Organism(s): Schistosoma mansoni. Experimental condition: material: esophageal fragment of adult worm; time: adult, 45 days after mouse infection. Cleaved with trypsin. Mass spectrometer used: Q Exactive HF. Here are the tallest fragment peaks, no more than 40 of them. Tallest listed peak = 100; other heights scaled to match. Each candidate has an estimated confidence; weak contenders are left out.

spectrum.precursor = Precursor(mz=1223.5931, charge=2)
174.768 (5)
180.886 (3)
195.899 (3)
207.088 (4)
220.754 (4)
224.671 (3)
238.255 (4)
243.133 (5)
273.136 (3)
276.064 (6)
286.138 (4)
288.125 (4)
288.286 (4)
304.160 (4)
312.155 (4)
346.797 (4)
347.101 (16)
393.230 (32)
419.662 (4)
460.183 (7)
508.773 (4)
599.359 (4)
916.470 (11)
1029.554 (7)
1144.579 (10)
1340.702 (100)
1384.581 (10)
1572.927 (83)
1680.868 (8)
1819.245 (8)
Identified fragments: int LE at 243.133, int C[Carbamidomethyl]D at 276.064, int DLG at 286.138, int PVD at 312.155, b3 at 347.101, b4 at 460.183, y8 at 916.470, y9 at 1029.554, y10 at 1144.579, y12 at 1340.702, y16-64 at 1680.868
Sequence: AC[Carbamidomethyl]DILEGM[Oxidation]SIPVDLGNNEELIK
Conf.: 90%
Precursor error: -2.1 ppm
Explained intensity: 48%
Cleavages seen: 6 of 21
Species: Schistosoma mansoni
Residues the ladder does not order: A1-D3, L5-I10, P11-V12, G15-K22